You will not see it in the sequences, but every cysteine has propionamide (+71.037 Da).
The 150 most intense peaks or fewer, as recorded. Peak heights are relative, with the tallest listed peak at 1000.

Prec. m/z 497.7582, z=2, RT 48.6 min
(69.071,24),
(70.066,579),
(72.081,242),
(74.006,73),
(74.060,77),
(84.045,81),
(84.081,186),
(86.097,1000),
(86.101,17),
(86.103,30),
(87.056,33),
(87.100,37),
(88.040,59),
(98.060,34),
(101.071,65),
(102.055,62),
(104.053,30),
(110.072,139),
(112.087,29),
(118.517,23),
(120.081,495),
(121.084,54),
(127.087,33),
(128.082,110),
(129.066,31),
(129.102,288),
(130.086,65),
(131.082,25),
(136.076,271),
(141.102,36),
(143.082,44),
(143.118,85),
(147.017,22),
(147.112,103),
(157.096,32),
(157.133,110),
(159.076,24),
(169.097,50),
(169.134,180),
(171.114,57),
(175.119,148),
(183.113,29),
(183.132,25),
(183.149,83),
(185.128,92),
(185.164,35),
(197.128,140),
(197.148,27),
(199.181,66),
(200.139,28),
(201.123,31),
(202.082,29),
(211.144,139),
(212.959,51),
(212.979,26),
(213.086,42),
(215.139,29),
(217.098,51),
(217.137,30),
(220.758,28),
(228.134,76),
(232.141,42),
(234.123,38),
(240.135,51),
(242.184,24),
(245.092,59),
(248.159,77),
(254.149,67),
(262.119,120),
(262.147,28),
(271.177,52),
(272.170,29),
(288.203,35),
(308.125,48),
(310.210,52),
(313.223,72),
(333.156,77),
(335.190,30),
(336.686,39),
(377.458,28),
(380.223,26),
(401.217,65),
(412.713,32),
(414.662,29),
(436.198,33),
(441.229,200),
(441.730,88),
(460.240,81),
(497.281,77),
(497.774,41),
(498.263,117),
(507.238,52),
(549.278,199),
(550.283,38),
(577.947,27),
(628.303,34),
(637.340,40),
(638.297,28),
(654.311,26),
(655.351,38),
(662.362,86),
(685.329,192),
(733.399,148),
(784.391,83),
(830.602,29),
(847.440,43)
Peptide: FNAILCSR
Match probability: 0.99
PTMs: only the fixed ones
Explained intensity: 30%
Bonds covered: 7 of 7
Protein match: Annexin A11 (ANXA11, P27214)
Protein positions: 377-384
Residues whose order the peaks leave open: none
Fragment matches: L/I immonium at 86.097, N immonium at 87.056, R-17 immonium at 112.087, F immonium at 120.081, F immonium isotope at 121.084, y1 at 175.119, a2 at 234.123, b2-17 at 245.092, b2 at 262.119, y2 at 262.147, b3 at 333.156, int. ILC at 401.217, y3 at 436.198, y4 at 549.278, y4 isotope at 550.283, y5 at 662.362, y6 at 733.399, y7 at 847.440

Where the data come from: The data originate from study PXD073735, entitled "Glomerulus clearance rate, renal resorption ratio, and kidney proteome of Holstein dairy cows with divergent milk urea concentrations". Source species: Bos taurus. Sample details: strain: German Holstein; material: kidney cortex and medulla; medium: total mixed ration, 15% crude protein. The proteins underwent trypsin digestion. The mass spectrometer was Q Exactive HF.